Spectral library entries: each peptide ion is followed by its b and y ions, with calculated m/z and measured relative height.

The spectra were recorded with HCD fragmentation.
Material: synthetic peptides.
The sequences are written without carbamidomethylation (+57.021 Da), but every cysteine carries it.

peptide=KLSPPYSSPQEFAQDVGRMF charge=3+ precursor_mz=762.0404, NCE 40
166.086 281 y1
242.186 109 b2
262.166 24 b5^2
297.127 97 y2
329.218 206 b3
426.271 63 b4
453.228 75 y3
510.249 476 y4
523.324 39 b5
543.285 41 b10^2
607.806 50 b11^2
609.318 999 y5
686.387 99 b6
724.345 490 y6
773.419 106 b7
852.403 358 y7
860.451 306 b8
923.440 463 y8
1070.509 192 y9
1085.563 76 b10
1199.551 94 y10
1214.605 76 b11

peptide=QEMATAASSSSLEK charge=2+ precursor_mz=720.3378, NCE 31
147.113 523 y1
258.108 685 b2
276.155 276 y2
389.149 284 b3
563.304 137 y5
650.336 249 y6
737.368 795 y7
808.405 999 y8
879.442 908 y9
980.490 854 y10
1051.527 597 y11
1182.567 558 y12

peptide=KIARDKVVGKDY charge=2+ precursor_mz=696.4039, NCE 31
182.081 13 y1
242.186 7 b2
297.108 32 y2
406.261 21 b7^2
425.203 95 y3
455.795 108 b8^2
469.325 36 b4
482.225 271 y4
484.306 62 b9^2
548.353 999 b10^2
575.814 34 y10^2
581.293 135 y5
584.352 112 b5
605.867 910 b11^2
632.356 51 y11^2
680.361 33 y6
712.446 85 b6
808.456 56 y7
811.515 208 b7
910.583 347 b8
923.483 11 y8
967.605 174 b9
1079.584 10 y9
1095.700 22 b10
1150.621 55 y10
1263.706 14 y11

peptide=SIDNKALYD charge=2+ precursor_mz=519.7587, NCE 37
134.045 622 y1
201.123 999 b2
297.108 924 y2
316.150 171 b3
410.192 39 y3
453.240 54 b8^2
558.288 233 b5
609.324 281 y5
629.325 813 b6
723.367 153 y6
742.409 479 b7
838.394 444 y7

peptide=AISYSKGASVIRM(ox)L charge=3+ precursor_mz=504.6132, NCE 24
132.102 44 y1
185.128 330 b2
272.160 35 b3
274.665 6 y4^2
279.137 142 y2
324.199 6 y5^2
367.715 6 y6^2
433.224 7 b9^2
435.238 41 y3
495.792 22 y9^2
539.301 60 b11^2
539.308 60 y10^2
548.323 85 y4
620.840 95 y11^2
647.391 24 y5
664.356 999 y12^2
720.898 11 y13^2
734.423 24 y6
778.409 10 b8
805.460 12 y7
862.482 50 y8

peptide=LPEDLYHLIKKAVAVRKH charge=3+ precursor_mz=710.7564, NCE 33
156.077 965 y1
211.144 246 b2
284.172 45 y2
340.187 64 b3
390.746 54 y7^2
434.714 239 b7^2
440.273 99 y3
454.793 238 y8^2
455.214 306 b4
491.256 98 b8^2
518.841 216 y9^2
539.341 149 y4
568.298 63 b5
575.383 90 y10^2
610.378 572 y5
631.925 205 y11^2
675.893 88 b11^2
700.454 453 y12^2
709.447 535 y6
711.411 200 b12^2
731.361 55 b6
780.484 999 y7
781.986 410 y13^2
838.528 256 y14^2
868.420 347 b7
896.041 588 y15^2
908.579 558 y8
960.562 814 y16^2
981.504 301 b8
988.096 63 b17^2
1009.089 631 y17^2
1036.674 347 y9
1094.588 105 b9
1149.758 213 y10
1262.842 82 y11
1399.901 38 y12

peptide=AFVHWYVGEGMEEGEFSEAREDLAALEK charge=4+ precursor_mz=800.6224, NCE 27
147.113 165 y1
219.113 67 b2
276.155 62 y2
389.239 61 y3
455.240 62 b4
558.306 85 y10^2
573.772 208 b10^2
622.828 73 y11^2
641.319 136 b5
666.344 206 y12^2
739.878 447 y13^2
804.383 472 b6
804.399 472 y14^2
832.910 999 y15^2
897.431 669 y16^2
903.451 349 b7
960.473 155 b8
961.953 676 y17^2
1027.473 177 y18^2
1055.984 158 y19^2
1089.515 207 b9
1146.537 380 b10
1149.016 117 y21^2
1277.577 77 b11

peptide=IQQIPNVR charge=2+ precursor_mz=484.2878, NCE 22
175.119 17 y1
242.150 612 b2
274.187 6 y2
299.687 4 y5^2
363.716 25 y6^2
370.208 291 b3
388.230 11 y3
427.746 171 y7^2
483.293 136 b4
485.283 665 y4
580.345 3 b5
598.367 232 y5
726.426 999 y6
793.457 5 b7
854.484 24 y7